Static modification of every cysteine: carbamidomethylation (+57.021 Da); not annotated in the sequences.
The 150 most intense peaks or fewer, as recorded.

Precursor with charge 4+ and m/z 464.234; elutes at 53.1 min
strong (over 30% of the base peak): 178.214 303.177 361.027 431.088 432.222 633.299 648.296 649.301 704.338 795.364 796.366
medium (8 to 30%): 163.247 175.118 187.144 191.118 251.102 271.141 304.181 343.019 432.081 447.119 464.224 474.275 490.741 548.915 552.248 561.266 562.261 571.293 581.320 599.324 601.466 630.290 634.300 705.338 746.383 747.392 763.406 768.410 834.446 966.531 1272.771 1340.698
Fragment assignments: y1+ (175.118), a2+ (191.118), y2+ (303.177), y2+ isotope (304.181), y3+ (432.222), y4+ (561.266), int. FREE (562.261), y5-H2O+ (630.290), b5+ (633.299), b5+ isotope (634.300), y5+ (648.296), y5+ isotope (649.301), b6+ (704.338), b6+ isotope (705.338), y6+ (795.364), y6+ isotope (796.366)
What it could be:
- AFREEAIK(+114.04)FSEEQR, probability 99%
Molecular formula: C80H124N24O27
Theoretical neutral mass: 1852.9068 Da
Explained intensity: 46%
Residues whose order the peaks leave open: A1-E5, I7-K8

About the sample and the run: Species of origin: Homo sapiens. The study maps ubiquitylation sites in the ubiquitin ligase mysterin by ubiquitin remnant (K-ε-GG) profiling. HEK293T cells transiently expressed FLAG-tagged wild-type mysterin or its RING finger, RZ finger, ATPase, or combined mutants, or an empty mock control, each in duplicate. The sample: strain: HEK293T; material: cells; genotype: mysterin RING finger and ATPase mutant (H4014N/K2426A/K2775A) overexpression; extract: K-ε-GG ubiquitin remnant peptide enrichment. The sample was digested using trypsin. The fragmentation method was HCD, and the measurements were made on Orbitrap Fusion Lumos.